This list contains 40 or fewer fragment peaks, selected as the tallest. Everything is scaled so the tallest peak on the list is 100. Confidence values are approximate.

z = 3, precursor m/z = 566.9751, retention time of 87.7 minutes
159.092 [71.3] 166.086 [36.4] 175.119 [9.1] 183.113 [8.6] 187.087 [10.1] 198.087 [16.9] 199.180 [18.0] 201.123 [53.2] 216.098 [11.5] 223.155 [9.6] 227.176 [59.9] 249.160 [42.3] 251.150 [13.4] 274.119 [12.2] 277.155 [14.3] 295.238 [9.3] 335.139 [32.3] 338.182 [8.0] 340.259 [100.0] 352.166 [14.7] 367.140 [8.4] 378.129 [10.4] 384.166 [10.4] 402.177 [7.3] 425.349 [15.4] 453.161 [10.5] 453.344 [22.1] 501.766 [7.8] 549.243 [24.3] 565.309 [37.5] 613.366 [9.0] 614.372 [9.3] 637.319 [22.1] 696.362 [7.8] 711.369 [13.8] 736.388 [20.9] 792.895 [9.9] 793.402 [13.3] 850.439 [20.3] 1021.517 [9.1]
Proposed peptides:
  HISLNLGDLVDDFIK	0.99
PTMs: none; Formula: C77H123N19O24; Bonds covered: 7 of 14; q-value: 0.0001; Precursor neutral mass: 1697.903 Da
Assignments:
- a2, 223.16
- b2, 251.15
- b3, 338.18
- b5, 565.31
- y5, 637.32
- y6, 736.39
- b8, 850.44
- y9, 1021.52

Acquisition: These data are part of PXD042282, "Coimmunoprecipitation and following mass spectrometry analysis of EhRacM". The sample originates from Entamoeba histolytica HM-1:IMSS. The sample: strain: HM-1:IMSS; material: trophozoites; genotype: empty vector (pEhEx-HA mock); treatment: DSP crosslinking; medium: BIS medium; extract: anti-HA co-immunoprecipitation eluate. Digestion enzyme: trypsin. Measured on Orbitrap Fusion Lumos.